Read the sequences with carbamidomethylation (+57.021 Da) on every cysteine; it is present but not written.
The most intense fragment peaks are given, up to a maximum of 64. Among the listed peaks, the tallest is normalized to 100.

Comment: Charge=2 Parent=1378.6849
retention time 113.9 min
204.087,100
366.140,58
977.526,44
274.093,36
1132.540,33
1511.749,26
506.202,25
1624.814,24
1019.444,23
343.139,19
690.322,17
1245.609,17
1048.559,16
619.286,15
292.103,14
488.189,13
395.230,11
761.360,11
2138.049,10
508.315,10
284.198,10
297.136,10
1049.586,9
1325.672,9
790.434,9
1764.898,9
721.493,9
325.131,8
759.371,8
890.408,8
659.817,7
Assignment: (+42.01)-HYYIAAEEIIWNYAPSGIDIFTK - 0.90
Mods: acetylation on the N-terminus | Error: +0.7 ppm | Intensity explained: 50% | Bonds covered: 14 of 22 | Protein's organism: Homo sapiens
Assigned peaks: y9 (977.526), b9 (1132.540), y13 (1511.749), b3 (506.202), b8 (1019.444), b2 (343.139), b5 (690.322), b10 (1245.609), y10 (1048.559), b4 (619.286), b3-H2O (488.189), y3 (395.230), b6 (761.360), y4 (508.315), y12 (1325.672), b2-H2O (325.131), b7 (890.408)

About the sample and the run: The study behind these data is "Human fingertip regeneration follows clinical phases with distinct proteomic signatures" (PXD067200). Sampled organism(s): Homo sapiens. Sample details: material: wound fluid; clinical group: fingertip amputation wound; treatment: silicone finger cap. Digestion protease: trypsin. Acquired on Q Exactive HF.